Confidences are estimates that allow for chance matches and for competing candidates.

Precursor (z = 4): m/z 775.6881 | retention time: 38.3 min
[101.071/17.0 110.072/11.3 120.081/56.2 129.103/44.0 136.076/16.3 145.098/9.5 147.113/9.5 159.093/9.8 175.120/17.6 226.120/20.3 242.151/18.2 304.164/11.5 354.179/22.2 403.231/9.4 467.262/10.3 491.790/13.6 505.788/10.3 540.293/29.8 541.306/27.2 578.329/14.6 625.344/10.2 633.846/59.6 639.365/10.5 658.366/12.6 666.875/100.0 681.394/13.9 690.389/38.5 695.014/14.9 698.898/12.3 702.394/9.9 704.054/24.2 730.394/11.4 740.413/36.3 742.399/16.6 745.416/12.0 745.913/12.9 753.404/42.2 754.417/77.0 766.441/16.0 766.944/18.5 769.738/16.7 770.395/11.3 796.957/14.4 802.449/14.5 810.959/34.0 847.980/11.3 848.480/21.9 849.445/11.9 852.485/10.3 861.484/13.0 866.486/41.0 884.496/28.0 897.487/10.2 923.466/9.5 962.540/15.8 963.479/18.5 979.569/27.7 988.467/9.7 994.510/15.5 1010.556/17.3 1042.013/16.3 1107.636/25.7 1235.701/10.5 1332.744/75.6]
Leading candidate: ERGKPLSELAGQLQLFPQQLINVHVER (confident, 99%)
Modifications: none | Formula: C138H227N41O40 | Intensity explained: 71% | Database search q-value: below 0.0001 | Protein's organism: Nitratidesulfovibrio vulgaris
Interpreted peaks:
m/z 101.071: Imm-Q
m/z 110.072: Imm-H
m/z 120.081: Imm-F
m/z 175.120: y1
m/z 226.120: int(PQ)
m/z 242.151: int(QL)
m/z 304.164: y2
m/z 354.179: int(PQQ)
m/z 403.231: y3
m/z 467.262: int(PQQL)
m/z 505.788: b9++
m/z 540.293: y4
m/z 541.306: b10++
m/z 633.846: b12++
m/z 639.365: y5
m/z 658.366: y11-NH3++
m/z 666.875: y11++
m/z 690.389: b13++
m/z 740.413: y12++
m/z 745.416: b20+++
m/z 745.913: b14-NH3++
m/z 753.404: y6
m/z 754.417: b14++
m/z 796.957: y13++
m/z 802.449: b15-NH3++
m/z 810.959: b15++
m/z 848.480: y7-H2O
m/z 866.486: y7
m/z 884.496: b16++
m/z 897.487: b8
m/z 962.540: y8-NH3
m/z 979.569: y8
m/z 1010.556: b9
m/z 1107.636: y9
m/z 1235.701: y10
m/z 1332.744: y11

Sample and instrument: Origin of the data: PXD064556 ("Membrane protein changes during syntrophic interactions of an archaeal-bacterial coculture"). The study covers Nitratidesulfovibrio vulgaris str. Hildenborough and Methanococcus maripaludis S2. Sample conditions: material: whole cells; medium: CCMA medium, anaerobic, 37 °C; time: stationary phase. Proteins were proteolysed with trypsin. MS2 spectra: HCD, acquired on Orbitrap Exploris 480.